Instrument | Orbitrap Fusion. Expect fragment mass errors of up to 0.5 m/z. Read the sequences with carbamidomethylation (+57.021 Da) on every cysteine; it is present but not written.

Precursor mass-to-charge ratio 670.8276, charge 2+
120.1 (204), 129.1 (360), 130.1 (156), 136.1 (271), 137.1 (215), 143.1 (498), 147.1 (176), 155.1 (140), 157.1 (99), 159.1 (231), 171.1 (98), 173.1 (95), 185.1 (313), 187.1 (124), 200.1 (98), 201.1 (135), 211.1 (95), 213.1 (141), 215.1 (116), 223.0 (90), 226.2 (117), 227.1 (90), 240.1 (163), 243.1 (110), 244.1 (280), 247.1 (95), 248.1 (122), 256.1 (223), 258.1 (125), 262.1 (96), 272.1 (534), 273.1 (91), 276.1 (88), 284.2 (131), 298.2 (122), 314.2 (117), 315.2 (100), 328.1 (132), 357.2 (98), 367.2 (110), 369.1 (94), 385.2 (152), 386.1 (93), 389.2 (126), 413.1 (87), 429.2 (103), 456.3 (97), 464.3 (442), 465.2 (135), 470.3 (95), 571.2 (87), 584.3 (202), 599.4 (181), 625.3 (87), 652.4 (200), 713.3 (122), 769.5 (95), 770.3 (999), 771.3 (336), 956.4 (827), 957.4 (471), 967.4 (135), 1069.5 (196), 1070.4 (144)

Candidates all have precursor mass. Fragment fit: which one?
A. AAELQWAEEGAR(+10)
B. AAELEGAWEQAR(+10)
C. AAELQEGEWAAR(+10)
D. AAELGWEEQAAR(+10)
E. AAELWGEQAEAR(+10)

Choose E, AAELWGEQAEAR(+10). Looking at matched b and y ions, we get 10 for A, 12 for B, 8 for C, 11 for D and 15 for E.

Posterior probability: 0.99
Assigned peaks:
770.3  y(7)
956.4  y(8)
272.1  b(3)
143.1  b(2)
957.4  y(8) 13C
771.3  y(7) 13C
185.1  y(1)
244.1  a(3)
159.1  imm. W
256.1  y(2)
584.3  y(5)
1069.5  y(9)
385.2  y(3) or b(4)
1070.4  y(9) 13C
713.3  y(6)
367.2  b(4)-H2O or y(3)-H2O
357.2  a(4) or y(6) 2+
456.3  y(4)
571.2  b(5)